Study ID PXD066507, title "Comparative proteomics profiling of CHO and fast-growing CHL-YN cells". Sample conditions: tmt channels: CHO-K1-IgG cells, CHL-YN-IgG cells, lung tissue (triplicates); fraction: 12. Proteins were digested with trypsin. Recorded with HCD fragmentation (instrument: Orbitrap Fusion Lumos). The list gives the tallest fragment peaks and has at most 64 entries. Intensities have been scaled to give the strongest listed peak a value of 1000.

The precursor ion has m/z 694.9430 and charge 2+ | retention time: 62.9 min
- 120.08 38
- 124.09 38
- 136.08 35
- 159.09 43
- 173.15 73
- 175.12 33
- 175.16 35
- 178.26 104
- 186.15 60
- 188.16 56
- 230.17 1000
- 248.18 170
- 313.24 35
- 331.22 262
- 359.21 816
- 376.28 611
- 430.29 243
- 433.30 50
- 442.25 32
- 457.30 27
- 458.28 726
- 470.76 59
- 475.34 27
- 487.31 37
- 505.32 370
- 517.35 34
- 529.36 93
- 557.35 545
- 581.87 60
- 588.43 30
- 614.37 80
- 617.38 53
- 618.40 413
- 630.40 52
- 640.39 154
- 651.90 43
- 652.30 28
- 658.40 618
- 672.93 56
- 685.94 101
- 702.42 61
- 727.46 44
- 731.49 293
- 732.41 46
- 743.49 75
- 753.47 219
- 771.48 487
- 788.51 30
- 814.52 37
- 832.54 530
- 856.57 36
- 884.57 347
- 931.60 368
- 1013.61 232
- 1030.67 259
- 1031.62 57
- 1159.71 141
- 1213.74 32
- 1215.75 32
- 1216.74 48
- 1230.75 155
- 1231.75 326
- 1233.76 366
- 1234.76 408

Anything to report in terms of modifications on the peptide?
Yes - a TMT 6/10/11-plex tag on the N-terminus and a TMT 6/10/11-plex tag on K8.

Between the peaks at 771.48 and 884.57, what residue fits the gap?
The gap comes to 113.09. The residue that fits is leucine or isoleucine (L/I), residue mass 113.08.

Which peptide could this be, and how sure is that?
[TMT6plex]-EVVTLLEK[TMT6plex] (very high)

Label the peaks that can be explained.
376.28 y1 | 505.32 y2 | 618.40 y3 | 731.49 y4 | 832.54 y5 | 931.60 y6 | 1030.67 y7 | 359.21 b1 | 458.28 b2 | 557.35 b3 | 658.40 b4 | 771.48 b5 | 884.57 b6 | 1013.61 b7 | 487.31 y2-H2O | 814.52 y5-H2O | 457.30 y6-H2O(2+) | 640.39 b4-H2O | 753.47 b5-H2O | 331.22 a1 | 430.29 a2 | 529.36 a3 | 630.40 a4 | 743.49 a5 | 856.57 a6 | 685.94 parent-H2O(2+) | 230.17 intact tag

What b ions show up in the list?
b1, b2, b3, b4, b5, b6 and b7.

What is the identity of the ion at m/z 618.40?
That's y3 at m/z 618.40, in other words the last 3 residues (LEK), charge 1+.

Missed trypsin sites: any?
No, none.